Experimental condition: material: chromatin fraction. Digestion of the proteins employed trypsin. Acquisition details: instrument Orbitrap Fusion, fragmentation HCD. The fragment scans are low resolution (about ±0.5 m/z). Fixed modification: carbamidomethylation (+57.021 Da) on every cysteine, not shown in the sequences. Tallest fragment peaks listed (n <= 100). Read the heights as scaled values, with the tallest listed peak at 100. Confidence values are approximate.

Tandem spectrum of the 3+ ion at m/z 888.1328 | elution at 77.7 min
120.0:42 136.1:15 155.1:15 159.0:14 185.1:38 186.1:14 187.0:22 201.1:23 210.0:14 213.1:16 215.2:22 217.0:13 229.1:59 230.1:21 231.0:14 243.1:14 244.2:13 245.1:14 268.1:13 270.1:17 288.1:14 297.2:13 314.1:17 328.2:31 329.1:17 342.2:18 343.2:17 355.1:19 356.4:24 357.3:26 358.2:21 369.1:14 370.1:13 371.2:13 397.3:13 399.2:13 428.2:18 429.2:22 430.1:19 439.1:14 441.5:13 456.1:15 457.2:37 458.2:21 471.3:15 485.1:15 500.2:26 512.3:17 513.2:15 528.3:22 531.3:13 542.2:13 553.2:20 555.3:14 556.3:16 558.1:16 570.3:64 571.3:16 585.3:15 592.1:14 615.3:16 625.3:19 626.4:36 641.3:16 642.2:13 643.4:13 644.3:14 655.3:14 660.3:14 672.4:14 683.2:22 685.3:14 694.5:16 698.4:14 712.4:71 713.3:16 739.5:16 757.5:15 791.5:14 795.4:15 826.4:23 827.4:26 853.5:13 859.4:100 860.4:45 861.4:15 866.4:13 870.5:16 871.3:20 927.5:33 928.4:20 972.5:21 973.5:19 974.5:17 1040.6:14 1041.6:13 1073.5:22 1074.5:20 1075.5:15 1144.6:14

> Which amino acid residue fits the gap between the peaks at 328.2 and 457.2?
It works out to 129.0, which fits glutamate (E) (residue mass 129.0).

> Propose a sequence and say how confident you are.
- DLVELIGTTTNTFLATIFPDTVDR[Label:13C(6)15N(4)] (99%)

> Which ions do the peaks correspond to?
imm F at 120.0 | y1 at 185.1 | a2 at 201.1 | b2 at 229.1 | b3 at 328.2 | y3 at 399.2 | a4 at 429.2 | b4 at 457.2 | y4 at 500.2 | b5 at 570.3 | b5 13C at 571.3 | y5 at 615.3 | y6 at 712.4 | y6 13C at 713.3 | b15^2 at 795.4 | y7 at 859.4 | y7 13C at 860.4 | y8 at 972.5 | y9 at 1073.5 | y10 at 1144.6

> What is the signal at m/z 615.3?
m/z 615.3 corresponds to y5, i.e. the last 5 residues (DTVDR), charge 1+.

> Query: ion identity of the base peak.
The ion observed at m/z 859.4 is y7. It represents the last 7 residues (FPDTVDR), charge 1+.

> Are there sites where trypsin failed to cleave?
None present.

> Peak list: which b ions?
b2, b3, b4, b5 and b15.